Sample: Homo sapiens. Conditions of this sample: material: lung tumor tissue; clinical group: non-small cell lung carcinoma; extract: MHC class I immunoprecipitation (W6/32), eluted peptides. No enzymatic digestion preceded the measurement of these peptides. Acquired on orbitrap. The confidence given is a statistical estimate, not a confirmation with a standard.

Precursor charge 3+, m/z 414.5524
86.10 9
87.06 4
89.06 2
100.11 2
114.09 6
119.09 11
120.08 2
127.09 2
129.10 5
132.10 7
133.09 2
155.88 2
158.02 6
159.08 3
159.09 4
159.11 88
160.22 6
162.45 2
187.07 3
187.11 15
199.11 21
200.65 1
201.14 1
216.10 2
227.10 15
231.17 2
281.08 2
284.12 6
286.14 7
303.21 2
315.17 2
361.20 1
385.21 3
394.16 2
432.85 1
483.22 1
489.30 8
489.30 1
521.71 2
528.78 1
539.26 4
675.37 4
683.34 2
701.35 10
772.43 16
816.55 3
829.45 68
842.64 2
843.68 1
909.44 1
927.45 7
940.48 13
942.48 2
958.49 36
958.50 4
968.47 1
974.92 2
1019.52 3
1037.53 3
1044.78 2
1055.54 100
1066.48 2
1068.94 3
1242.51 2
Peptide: SVPEGPWWRK
Posterior probability: 99%
Other possibilities: none found
Molecular formula: C59H84N16O14 | Calculated monoisotopic mass: 1240.6353 Da | Explained intensity: 74% | Precursor neutral mass: 1240.635 Da | Order not shown by the fragments: S1-V2, R9-K10
Interpreted peaks:
129.10 → y1-H2O
159.08 → internal EG-CO
159.09 → immonium W
159.11 → a2
187.07 → internal EG
187.11 → b2
199.11 → internal PE-CO
227.10 → internal PE
284.12 → internal PEG
303.21 → y2
489.30 → y3
675.37 → y4
772.43 → y5
829.45 → y6
940.48 → y7-H2O
958.49 → y7
1037.53 → y8-H2O
1055.54 → y8